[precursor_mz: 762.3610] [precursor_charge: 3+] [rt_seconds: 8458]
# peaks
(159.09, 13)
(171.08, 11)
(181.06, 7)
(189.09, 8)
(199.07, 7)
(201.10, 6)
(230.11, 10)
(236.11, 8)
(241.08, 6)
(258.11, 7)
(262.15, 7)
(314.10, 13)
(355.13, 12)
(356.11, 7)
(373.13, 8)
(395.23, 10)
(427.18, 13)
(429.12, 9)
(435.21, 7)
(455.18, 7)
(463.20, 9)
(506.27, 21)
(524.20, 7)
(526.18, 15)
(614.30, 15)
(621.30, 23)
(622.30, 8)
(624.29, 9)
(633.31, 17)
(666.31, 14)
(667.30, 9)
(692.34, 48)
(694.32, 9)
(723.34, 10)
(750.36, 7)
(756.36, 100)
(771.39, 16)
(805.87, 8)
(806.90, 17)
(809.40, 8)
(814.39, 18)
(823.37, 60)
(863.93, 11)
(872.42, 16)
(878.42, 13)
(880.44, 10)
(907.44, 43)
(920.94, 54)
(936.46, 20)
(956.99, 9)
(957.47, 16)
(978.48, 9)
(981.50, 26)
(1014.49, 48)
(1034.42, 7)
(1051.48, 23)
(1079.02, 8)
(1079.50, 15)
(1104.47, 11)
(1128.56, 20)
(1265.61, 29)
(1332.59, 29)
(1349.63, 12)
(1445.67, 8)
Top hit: QEDVSVQLEALDIMADMLSR + a sodium ion in place of a proton (+21.982 Da) (site open)
Assignment confidence: fairly confident
Observed mass: 2284.061 Da
Peak annotations: 262.15 [y2], 506.27 [y4], 621.30 [y5], 692.34 [y6], 823.37 [y7], 936.46 [y8], 1051.48 [y9], 750.36 [y13++], 814.39 [y14++], 863.93 [y15++], 907.44 [y16++], 956.99 [y17++], 1014.49 [y18++], 1079.02 [y19++], 258.11 [b2], 373.13 [b3], 1349.63 [b12], 805.87 [y14-NH3++], 241.08 [b2-NH3], 355.13 [b3-H2O], 356.11 [b3-NH3], 455.18 [b4-NH3], 1104.47 [b10-NH3], 1332.59 [b12-NH3], 1445.67 [b13-NH3], 230.11 [a2], 756.36 [parent-H2O+++]

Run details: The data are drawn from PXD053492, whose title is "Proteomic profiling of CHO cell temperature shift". Sample organism: Cricetulus griseus. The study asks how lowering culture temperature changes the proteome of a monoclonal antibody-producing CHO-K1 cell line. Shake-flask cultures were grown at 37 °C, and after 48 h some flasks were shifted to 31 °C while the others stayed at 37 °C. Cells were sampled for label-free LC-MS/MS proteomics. Conditions of this sample: strain: CHO-K1 (monoclonal antibody producing); material: cells; medium: SFM-II; treatment: 37 °C (no shift). Peptides were produced with trypsin as the protease. Mass spectrometer Orbitrap Eclipse, fragmentation HCD.